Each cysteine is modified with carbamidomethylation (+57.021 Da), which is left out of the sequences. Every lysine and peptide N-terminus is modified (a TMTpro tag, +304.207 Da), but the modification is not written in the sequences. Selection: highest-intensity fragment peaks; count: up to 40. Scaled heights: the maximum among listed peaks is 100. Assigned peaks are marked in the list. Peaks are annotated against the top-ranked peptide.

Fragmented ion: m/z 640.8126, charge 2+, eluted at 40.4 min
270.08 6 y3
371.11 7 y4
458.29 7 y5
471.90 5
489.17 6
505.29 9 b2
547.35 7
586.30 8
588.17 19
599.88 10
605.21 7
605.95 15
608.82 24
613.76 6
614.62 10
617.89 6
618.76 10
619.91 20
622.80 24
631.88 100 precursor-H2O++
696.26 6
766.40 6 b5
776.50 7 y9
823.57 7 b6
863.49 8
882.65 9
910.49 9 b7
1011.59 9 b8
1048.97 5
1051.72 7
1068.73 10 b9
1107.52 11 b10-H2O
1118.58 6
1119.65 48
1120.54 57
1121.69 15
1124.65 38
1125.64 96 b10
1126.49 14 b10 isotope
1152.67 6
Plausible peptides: {"AEGGFGSTGGH": "99%"}
Calculated monoisotopic mass: 1279.6118 Da
Mass error: -0.9 ppm
Matched intensity: 44%
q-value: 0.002
Source protein: Deoxyuridine 5'-triphosphate nucleotidohydrolase (dut, A0A5P2DPI3)
Protein's organism: Streptomyces venezuelae
Observed mass: 1279.611 Da
Order not fixed by the main ion series: A1-E2, G3-F5

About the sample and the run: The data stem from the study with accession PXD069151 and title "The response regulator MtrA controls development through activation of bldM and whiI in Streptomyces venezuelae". Material from Streptomyces venezuelae was analysed. Sample conditions: strain: NRRL B-65442; material: mycelium from agar colonies; time: 5 days; mixed channels: wild type and mtrA deletion, each on MYM agar and R2YE agar; genome: NZ_CP018074.1. Protease: trypsin. Precursors were fragmented using CID; instrument: Orbitrap Eclipse. Low-resolution MS/MS; allow 0.5 m/z on fragment masses.